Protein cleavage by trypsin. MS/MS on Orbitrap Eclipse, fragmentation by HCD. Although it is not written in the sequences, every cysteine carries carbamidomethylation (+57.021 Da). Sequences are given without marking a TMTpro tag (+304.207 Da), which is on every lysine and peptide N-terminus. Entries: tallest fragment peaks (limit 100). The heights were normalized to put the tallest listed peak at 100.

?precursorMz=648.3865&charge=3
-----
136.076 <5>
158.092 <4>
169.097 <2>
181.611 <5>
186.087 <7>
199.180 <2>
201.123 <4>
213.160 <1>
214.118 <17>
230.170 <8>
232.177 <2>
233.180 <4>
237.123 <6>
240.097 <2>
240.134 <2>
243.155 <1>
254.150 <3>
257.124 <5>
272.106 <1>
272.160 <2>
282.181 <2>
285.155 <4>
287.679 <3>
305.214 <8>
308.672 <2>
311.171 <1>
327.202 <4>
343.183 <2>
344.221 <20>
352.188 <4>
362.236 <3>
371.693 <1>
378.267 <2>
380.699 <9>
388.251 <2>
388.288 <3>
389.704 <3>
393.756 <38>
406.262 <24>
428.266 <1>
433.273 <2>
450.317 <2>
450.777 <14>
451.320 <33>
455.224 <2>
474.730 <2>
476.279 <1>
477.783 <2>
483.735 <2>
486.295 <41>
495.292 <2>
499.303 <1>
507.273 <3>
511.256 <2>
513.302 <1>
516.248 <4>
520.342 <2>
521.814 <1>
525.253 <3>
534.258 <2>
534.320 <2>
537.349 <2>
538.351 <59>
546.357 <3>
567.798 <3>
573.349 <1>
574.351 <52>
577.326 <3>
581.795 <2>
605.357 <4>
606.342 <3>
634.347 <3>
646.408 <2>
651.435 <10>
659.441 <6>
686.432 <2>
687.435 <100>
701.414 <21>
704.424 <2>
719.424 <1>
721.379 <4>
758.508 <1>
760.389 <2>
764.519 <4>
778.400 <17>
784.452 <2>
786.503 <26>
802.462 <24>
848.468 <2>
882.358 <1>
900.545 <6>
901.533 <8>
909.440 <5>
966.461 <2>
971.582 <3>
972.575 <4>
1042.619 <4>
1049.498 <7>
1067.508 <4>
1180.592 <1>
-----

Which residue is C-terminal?
K, that is, lysine.

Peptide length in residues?
The peptide has 13 residues.

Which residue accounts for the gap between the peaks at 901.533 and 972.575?
The observed gap, 71.042, agrees with the residue mass of alanine (A), 71.037.

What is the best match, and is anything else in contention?
TPALVNAAVTYSK
Confidence in the match: 99%

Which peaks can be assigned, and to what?
451.32 y1+
538.35 y2+
701.41 y3+
802.46 y4+
901.53 y5+
972.58 y6+
406.26 b1+
574.35 b3+
687.44 b4+
786.50 b5+
900.55 b6+
971.58 b7+
1042.62 b8+
520.34 y2-H2O+
784.45 y4-H2O+
477.78 y6-H2O++
513.30 y7-H2O++
378.27 a1+
546.36 a3+
659.44 a4+
758.51 a5+
158.09 int(NA-CO)
169.10 int(PA)
186.09 int(NA)
201.12 int(VT)
213.16 int(LV)
214.12 int(VN)
254.15 int(AVT-H2O)
257.12 int(NAA)
272.16 int(AVT)
282.18 int(PAL)
285.16 int(VNA)
327.20 int(LVN)
495.29 int(PALVN)
136.08 imm Y
305.21 cleaved tag

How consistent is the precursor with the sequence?
The mass error is -0.4 ppm, as the calculated m/z is 648.3868.